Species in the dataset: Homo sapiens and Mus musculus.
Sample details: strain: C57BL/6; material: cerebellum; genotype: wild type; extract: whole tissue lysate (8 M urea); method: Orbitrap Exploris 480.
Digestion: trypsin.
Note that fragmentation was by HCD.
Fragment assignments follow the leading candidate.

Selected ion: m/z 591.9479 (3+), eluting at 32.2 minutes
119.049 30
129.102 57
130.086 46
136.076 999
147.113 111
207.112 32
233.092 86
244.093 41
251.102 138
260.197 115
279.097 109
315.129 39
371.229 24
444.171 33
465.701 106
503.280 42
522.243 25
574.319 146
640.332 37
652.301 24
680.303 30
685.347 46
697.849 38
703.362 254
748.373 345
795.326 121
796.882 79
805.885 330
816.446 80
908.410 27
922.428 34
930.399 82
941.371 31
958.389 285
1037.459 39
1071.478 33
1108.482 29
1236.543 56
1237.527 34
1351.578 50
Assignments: y1 +K = 147.113, y2 +L = 260.197, y4 +NE = 503.280, y5 +A = 574.319, y6 +E = 703.362, y7 +I = 816.446, y11++ = 640.332, y12++ +D = 697.849, y13++ +T = 748.373, y14++ +D = 805.885, b2 +YD = 279.097, b7 = 795.326, b8 +Y = 958.389, b9 +I = 1071.478, y1-H2O = 129.102, y1-NH3 = 130.086, y3-H2O = 371.229, y6-H2O = 685.347, y14-H2O++ = 796.882, b8-NH3 = 941.371, a2 = 251.102, a8 = 930.399, NE internal = 244.093, EAN internal = 315.129, EANE internal = 444.171, imm(Y) = 136.076
Potential peptides:
* YDTDRSGYIEANELK, probability 99%
Elemental formula: C76H116N20O29
Precursor mass error: +0.1 ppm
Neutral mass: 1772.822 Da